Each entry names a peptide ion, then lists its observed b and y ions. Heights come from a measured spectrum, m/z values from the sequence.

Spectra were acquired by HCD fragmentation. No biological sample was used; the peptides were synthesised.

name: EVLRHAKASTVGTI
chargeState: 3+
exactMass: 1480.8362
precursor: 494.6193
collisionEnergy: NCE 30
mz_array: [132.102, 229.118, 233.150, 290.171, 318.185, 353.703, 389.239, 417.751, 424.248, 453.269, 490.287, 496.785, 498.303, 547.309, 570.828, 596.844, 625.354, 627.370, 635.362, 675.878, 706.399, 834.494, 905.532, 992.564]
intensity_array: [999, 88, 447, 73, 40, 32, 61, 77, 34, 79, 14, 82, 135, 268, 34, 555, 684, 91, 182, 560, 272, 44, 32, 31]
annotation: ["y1", "b2", "y2", "y3", "b5++", "b6++", "y4", "b7++", "y9++", "b8++", "y5", "b9++", "b4", "b10++", "y11++", "b11++", "b12++", "y12++", "b5", "b13++", "b6", "b7", "b8", "b9"]

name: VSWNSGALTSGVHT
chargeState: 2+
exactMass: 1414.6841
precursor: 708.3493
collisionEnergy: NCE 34
mz_array: [120.066, 187.108, 257.124, 356.193, 373.187, 413.214, 465.238, 487.230, 500.246, 522.259, 574.262, 601.294, 615.299, 702.321, 714.378, 785.415, 842.437, 929.469, 1043.512, 1229.591, 1316.623]
intensity_array: [6, 155, 999, 87, 28, 216, 7, 39, 361, 5, 42, 467, 14, 8, 309, 129, 348, 415, 352, 48, 39]
annotation: ["y1", "b2", "y2", "y3", "b3", "y4", "y10++", "b4", "y5", "y11++", "b5", "y6", "y12++", "b7", "y7", "y8", "y9", "y10", "y11", "y12", "y13"]

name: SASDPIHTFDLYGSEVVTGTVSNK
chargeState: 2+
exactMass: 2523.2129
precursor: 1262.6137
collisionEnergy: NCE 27
mz_array: [348.188, 605.325, 706.373, 708.331, 809.379, 977.481, 1071.474, 1082.550, 1140.063, 1177.606, 1340.669, 1347.622, 1620.718, 1715.849, 1818.854]
intensity_array: [177, 273, 458, 273, 179, 341, 382, 999, 225, 472, 463, 353, 237, 200, 464]
annotation: ["y3", "y6", "y7", "b7", "b8", "y18++", "b10", "y20++", "y21++", "y12", "y13", "b12", "b15", "y16", "b17"]

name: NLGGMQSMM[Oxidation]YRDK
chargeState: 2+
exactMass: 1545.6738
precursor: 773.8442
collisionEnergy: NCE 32
mz_array: [147.113, 228.134, 262.140, 285.156, 342.177, 418.241, 537.739, 581.304, 631.770, 660.281, 716.823, 859.380, 946.412, 1074.471, 1262.533, 1319.554]
intensity_array: [102, 905, 88, 113, 414, 157, 116, 308, 285, 999, 543, 139, 537, 424, 312, 926]
annotation: ["y1", "b2", "y2", "b3", "b4", "y3", "y8++", "y4", "y10++", "y11++", "y12++", "y6", "y7", "y8", "y10", "y11"]

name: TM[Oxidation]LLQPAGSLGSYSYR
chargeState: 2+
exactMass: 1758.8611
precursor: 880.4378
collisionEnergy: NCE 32
mz_array: [175.119, 249.090, 338.182, 362.174, 425.214, 475.258, 579.283, 588.278, 603.317, 675.310, 700.370, 732.331, 771.407, 845.415, 932.447, 989.469, 1060.506, 1157.559, 1285.617, 1398.701, 1511.785]
intensity_array: [26, 452, 10, 484, 19, 133, 23, 15, 39, 13, 5, 50, 5, 34, 23, 72, 40, 999, 208, 82, 42]
annotation: ["y1", "b2", "y2", "b3", "y3", "b4", "y11++", "y4", "b5", "y5", "b6", "y6", "b7", "y7", "y8", "y9", "y10", "y11", "y12", "y13", "y14"]

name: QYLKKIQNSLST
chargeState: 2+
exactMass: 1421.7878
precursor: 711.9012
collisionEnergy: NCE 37
mz_array: [120.066, 207.098, 292.129, 405.213, 533.308, 552.314, 661.403, 774.487, 890.494, 902.546, 1018.589, 1131.673]
intensity_array: [497, 895, 999, 625, 230, 106, 165, 239, 242, 104, 280, 271]
annotation: ["y1", "y2", "b2", "b3", "b4", "b9++", "b5", "b6", "y8", "b7", "y9", "y10"]

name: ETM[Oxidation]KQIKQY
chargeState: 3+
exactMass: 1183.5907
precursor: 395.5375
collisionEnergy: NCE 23
mz_array: [104.051, 182.081, 276.163, 310.140, 404.240, 438.235, 438.236, 477.758, 502.266, 528.281, 551.319]
intensity_array: [38, 999, 63, 162, 303, 765, 765, 349, 250, 392, 438]
annotation: ["imm. M", "y1", "y4++", "y2", "y6++", "y3", "b7++", "y7++", "b8++", "y8++", "y4"]

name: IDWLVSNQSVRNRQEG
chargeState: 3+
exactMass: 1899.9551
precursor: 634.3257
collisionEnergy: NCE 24
mz_array: [229.118, 415.198, 473.247, 528.282, 594.297, 627.350, 637.813, 687.348, 743.890, 836.929, 894.443]
intensity_array: [140, 164, 32, 94, 54, 48, 519, 999, 524, 494, 325]
annotation: ["b2", "b3", "y8++", "b4", "y10++", "b5", "y11++", "y12++", "y13++", "y14++", "y15++"]